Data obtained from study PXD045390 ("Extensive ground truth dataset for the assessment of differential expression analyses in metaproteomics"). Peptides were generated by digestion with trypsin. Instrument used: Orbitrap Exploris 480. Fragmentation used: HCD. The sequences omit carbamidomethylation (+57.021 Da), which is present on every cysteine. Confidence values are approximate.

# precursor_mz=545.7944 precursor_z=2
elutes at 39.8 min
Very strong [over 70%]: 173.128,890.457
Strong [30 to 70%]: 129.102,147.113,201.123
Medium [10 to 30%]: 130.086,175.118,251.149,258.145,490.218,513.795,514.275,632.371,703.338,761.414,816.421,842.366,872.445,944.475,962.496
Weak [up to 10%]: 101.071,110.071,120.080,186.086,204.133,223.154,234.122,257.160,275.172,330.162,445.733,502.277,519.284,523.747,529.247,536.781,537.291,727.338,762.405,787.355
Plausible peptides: {"SLEEIRTDK": 0.90}
Calculated mass: 1089.5666 Da | Precursor mass error: +7.0 ppm | Intensity explained: 63% | Bond coverage: 6 of 8 | Precursor neutral mass: 1089.574 Da | Residues the ladder does not order: R6-D8
Fragment ions: 147.11 = y_1, 519.28 = y_4, 632.37 = y_5, 761.41 = y_6, 890.46 = y_7, 445.73 = y_7(2+), 502.28 = y_8(2+), 201.12 = b_2, 330.16 = b_3, 944.48 = b_8, 129.10 = y_1-H2O, 130.09 = y_1-NH3, 872.45 = y_7-H2O, 173.13 = a_2, 536.78 = prec-H2O(2+)